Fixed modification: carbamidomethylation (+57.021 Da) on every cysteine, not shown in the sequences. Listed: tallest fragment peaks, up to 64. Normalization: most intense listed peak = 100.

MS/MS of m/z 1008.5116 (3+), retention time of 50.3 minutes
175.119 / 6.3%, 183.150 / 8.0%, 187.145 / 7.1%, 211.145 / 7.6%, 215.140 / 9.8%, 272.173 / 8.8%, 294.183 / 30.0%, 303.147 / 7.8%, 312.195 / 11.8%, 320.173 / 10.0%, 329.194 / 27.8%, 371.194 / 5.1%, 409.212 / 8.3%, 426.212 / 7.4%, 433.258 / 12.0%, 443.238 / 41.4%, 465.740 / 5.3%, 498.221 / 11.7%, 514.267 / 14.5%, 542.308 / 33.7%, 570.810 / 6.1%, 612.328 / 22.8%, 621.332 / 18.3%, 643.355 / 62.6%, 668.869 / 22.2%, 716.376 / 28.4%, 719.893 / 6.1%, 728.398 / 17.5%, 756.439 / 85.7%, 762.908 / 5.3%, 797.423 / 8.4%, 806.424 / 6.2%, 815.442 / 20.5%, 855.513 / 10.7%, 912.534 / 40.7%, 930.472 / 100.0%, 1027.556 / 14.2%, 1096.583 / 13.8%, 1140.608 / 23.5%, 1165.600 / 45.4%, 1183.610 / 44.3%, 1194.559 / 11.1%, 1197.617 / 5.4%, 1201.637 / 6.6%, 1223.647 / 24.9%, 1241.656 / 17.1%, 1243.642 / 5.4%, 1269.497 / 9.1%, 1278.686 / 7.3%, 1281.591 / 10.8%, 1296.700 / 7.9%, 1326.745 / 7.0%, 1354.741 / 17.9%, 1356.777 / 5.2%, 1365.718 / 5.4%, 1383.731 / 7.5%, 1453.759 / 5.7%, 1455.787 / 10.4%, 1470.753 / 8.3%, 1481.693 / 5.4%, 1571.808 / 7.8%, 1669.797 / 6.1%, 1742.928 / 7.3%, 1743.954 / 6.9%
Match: YRIPADVDPLTITSSLSS[Phospho]DGVLTVNGPR (confidence 99%)
Mass error: +3.9 ppm
Share of listed intensity explained: 88%
From protein: Alpha-crystallin B chain (CRYAB, P02511)
Location: 122-149
Species: Homo sapiens
Ions assigned:
  175.119 y1+
  183.150 int(IP-CO)
  187.145 int(LT-CO)
  211.145 int(IP)
  215.140 int(LT)
  272.173 y2+
  294.183 int(PLT-H2O)
  303.147 b2-NH3+
  312.195 int(PLT)
  320.173 b2+
  329.194 y3+
  426.212 y4-NH3+
  433.258 b3+
  443.238 y4+
  465.740 b8++
  498.221 int(PADVD)
  514.267 b9++
  542.308 y5+
  570.810 b10++
  612.328 b11-H2O++
  621.332 b11++
  643.355 y6+
  668.869 b12-H2O++
  716.376 b6+
  728.398 b13++
  756.439 y7+
  762.908 b14-H2O++
  806.424 b15-H2O++
  815.442 b7+
  855.513 y8+
  912.534 y9+
  930.472 b8+
  1027.556 y10+
  1096.583 y11-H3PO4+
  1140.608 b10+
  1183.610 y12-H3PO4+
  1194.559 y11+
  1223.647 b11-H2O+
  1241.656 b11+
  1281.591 y12+
  1296.700 y13-H3PO4+
  1326.745 a12+
  1354.741 b12+
  1383.731 y14-H3PO4+
  1455.787 b13+
  1470.753 y15-H3PO4+
  1481.693 y14+
  1571.808 y16-H3PO4+
  1669.797 y16+
  1742.928 b16+

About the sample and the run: Species sampled: Homo sapiens. Peptides were produced with trypsin as the protease. Data were collected with HCD fragmentation on Q Exactive.